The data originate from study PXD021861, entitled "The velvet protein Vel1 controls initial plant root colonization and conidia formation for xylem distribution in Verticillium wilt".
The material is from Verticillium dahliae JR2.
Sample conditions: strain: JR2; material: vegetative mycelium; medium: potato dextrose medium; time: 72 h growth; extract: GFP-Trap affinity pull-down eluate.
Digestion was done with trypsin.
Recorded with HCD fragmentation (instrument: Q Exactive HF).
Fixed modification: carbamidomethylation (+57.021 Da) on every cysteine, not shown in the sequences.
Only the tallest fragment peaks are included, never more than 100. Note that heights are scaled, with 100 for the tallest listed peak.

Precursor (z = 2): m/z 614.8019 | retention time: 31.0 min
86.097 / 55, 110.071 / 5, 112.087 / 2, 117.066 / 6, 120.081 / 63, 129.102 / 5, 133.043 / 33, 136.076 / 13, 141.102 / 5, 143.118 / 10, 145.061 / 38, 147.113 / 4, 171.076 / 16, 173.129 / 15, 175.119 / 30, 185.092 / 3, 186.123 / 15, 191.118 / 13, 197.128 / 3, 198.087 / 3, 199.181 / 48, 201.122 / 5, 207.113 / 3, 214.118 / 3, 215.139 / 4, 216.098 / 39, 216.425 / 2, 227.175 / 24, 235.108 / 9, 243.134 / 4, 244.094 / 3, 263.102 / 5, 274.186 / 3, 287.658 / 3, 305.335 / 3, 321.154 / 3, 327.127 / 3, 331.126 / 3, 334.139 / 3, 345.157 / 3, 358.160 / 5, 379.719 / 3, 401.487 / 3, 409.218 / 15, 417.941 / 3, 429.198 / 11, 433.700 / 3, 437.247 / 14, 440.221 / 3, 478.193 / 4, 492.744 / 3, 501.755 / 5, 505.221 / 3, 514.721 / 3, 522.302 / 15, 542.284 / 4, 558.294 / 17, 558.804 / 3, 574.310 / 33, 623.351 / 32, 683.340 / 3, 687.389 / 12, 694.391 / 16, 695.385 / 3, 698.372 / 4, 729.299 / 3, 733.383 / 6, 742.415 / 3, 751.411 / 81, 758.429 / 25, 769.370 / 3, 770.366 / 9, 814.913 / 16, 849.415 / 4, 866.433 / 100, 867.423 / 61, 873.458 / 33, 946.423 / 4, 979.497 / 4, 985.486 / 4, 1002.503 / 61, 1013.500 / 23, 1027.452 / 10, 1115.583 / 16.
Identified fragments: 175.119: y(1), 409.218: y(3), 522.302: y(4), 623.351: y(5), 694.391: y(6), 751.411: y(7), 866.433: y(8), 1013.500: y(9), 145.061: b(2), 216.098: b(3), 478.193: b(5), 321.154: y(2)-NH3, 849.415: y(8)-NH3, 198.087: b(3)-H2O, 345.157: b(4)-H2O, 117.066: a(2), 197.128: internal TI-H2O, 207.113: internal AY-CO, 215.139: internal TI, 235.108: internal AY, 244.094: internal DGA, 263.102: internal FD, 334.139: internal AFD, 86.097: imm L/I, 112.087: imm R-NH3, 120.081: imm F, 136.076: imm Y
Putative IDs: {"SGAFDGATIAYR": "99%"}
PTMs: none
Precursor error: +0.7 ppm
Bond coverage: 9 of 11
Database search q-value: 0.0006
Organism: Verticillium dahliae
Observed mass: 1227.589 Da
Order not fixed by the main ion series: S1-G2, A10-Y11
Probable co-eluting peptide: ILEDAIHYVR (2+, m/z 614.85): 227.175: b(2), 274.186: y(2), 437.247: y(3), 542.284: b(5), 574.310: y(4), 758.429: y(6), 873.458: y(7), 1002.503: y(8), 1115.583: y(9)